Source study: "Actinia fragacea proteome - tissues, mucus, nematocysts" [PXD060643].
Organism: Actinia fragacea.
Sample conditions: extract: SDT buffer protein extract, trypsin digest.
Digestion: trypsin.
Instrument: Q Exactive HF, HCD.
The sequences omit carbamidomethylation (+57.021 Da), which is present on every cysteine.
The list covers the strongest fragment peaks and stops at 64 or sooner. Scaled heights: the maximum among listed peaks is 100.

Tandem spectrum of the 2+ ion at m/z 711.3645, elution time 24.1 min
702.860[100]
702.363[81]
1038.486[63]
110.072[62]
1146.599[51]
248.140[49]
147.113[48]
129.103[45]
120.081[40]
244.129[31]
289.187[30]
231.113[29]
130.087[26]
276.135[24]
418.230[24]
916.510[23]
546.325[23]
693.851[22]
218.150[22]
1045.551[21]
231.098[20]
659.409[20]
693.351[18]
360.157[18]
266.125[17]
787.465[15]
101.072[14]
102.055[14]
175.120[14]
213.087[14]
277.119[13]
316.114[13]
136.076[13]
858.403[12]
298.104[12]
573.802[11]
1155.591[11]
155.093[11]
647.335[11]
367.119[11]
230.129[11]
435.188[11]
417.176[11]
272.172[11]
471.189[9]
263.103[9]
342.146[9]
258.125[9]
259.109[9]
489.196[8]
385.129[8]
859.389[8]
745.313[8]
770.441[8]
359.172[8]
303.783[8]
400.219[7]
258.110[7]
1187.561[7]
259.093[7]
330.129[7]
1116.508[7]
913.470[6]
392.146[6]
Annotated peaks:
mz,ion
101.072,a1
102.055,E immonium
120.081,F immonium
129.103,y1-H2O
130.087,y1-NH3
147.113,y1
213.087,TE-H2O internal
218.150,y2
231.098,TE internal
248.140,a2
258.110,EQ internal
258.125,b2-H2O
259.093,EE internal
259.109,b2-NH3
276.135,b2
289.187,y3
359.172,b3-H2O
360.157,b3-NH3
400.219,y4-H2O
418.230,y4
489.196,b4-NH3
546.325,y5
573.802,y10++
647.335,y11++
659.409,y6
702.363,precursor-H2O++
702.860,precursor-NH3++
745.313,b6-H2O
770.441,y7-NH3
787.465,y7
858.403,b7-H2O
859.389,b7-NH3
916.510,y8
1045.551,y9
1146.599,y10
1187.561,b10-NH3
Best hit: QFTEEQLKEAAK
Assignment confidence: good
Chemical formula: C62H100N16O22
Precursor mass error: -3.8 ppm
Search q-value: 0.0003
Observed mass: 1420.714 Da
Order not fixed by the main ion series: none